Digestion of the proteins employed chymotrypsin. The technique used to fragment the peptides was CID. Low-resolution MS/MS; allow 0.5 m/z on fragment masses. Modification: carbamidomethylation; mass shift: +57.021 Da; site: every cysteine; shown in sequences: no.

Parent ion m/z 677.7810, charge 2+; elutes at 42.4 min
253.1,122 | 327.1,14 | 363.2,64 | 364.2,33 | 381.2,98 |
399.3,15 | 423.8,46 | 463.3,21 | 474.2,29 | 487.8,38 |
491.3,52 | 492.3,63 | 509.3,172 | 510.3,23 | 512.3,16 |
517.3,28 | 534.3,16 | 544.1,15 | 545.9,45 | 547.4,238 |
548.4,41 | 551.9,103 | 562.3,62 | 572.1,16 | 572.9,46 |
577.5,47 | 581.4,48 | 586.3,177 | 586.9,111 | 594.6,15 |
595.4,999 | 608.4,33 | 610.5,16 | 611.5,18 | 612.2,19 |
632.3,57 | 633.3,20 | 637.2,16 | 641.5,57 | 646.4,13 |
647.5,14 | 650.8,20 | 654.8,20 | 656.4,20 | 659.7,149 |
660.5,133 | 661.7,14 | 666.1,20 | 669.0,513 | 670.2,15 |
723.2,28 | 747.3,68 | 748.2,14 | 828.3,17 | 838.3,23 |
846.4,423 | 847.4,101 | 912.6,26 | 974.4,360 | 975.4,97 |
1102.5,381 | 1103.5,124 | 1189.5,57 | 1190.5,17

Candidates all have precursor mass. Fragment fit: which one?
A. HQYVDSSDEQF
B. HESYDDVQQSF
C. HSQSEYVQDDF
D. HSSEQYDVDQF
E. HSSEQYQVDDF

Choose B, HESYDDVQQSF.

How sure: 0.99
Fragment annotation:
ion	m/z
b10 2+	595.4
parent-H2O 2+	669.0
b7	846.4
b9	1102.5
b8	974.4
b10-H2O 2+	586.3
y4	509.3
b9 M+1	1103.5
y2	253.1
b9 2+	551.9
b7 M+1	847.4
y3	381.2
b8 M+1	975.4
b6	747.3
y3-H2O	363.2
y4-NH3	492.3
b10	1189.5
b5	632.3
y4-H2O	491.3
y5	608.4
b4	517.3
y6	723.2
y7	838.3
y4 M+1	510.3
b5 M+1	633.3
b10 M+1	1190.5
b7-H2O	828.3
b6 M+1	748.2